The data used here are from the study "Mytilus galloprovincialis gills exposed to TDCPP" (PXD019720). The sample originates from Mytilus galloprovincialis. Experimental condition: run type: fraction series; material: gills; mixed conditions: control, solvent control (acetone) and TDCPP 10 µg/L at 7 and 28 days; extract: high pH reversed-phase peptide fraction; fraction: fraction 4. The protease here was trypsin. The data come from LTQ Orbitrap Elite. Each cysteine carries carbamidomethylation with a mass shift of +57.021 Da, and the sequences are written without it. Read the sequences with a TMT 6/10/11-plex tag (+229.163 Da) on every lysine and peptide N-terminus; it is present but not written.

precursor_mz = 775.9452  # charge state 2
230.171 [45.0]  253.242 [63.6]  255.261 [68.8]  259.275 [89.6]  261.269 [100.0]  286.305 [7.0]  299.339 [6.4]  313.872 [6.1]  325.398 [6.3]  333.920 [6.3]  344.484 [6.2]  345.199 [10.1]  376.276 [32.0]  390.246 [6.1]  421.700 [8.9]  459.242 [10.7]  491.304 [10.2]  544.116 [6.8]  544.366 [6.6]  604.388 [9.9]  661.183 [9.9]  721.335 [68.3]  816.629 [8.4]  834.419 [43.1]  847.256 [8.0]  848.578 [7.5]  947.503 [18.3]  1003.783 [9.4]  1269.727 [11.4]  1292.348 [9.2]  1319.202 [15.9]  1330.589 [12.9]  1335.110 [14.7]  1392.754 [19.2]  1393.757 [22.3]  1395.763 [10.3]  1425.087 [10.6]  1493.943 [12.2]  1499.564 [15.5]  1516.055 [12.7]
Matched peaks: 376.28 (y1), 491.30 (y2), 604.39 (y3), 345.20 (b1), 459.24 (b2), 721.34 (b4), 834.42 (b5), 947.50 (b6), 230.17 (intact tag)
Putative peptide: DNFDLIIDK [high, 99%]
Chemical formula: C65[13C]8H117N13[15N]2O21; Precursor error: +0.1 ppm; Explained intensity: 29%; Bond coverage: 7 of 8; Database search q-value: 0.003; Taxon: Mytilus galloprovincialis; Precursor neutral mass: 1549.876 Da; Order not fixed by the main ion series: F3-D4